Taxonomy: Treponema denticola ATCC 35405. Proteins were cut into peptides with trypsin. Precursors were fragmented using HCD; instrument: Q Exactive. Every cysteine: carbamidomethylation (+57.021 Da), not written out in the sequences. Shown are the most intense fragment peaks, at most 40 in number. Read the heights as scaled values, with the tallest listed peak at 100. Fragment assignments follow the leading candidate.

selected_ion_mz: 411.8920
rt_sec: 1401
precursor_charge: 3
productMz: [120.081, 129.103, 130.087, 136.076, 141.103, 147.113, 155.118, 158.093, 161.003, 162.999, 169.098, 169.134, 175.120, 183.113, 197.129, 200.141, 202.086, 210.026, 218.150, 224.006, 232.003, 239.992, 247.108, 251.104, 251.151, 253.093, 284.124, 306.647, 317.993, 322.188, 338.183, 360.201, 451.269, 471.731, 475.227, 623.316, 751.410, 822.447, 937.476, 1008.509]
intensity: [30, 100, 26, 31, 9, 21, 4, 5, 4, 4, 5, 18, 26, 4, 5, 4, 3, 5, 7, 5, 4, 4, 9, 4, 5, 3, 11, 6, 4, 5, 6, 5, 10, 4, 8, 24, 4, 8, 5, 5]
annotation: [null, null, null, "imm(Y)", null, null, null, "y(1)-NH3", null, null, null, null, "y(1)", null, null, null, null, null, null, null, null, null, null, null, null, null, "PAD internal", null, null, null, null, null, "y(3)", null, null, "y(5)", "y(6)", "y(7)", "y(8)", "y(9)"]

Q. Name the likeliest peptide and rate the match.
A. KPADAKGDYIR
Posterior probability: 99%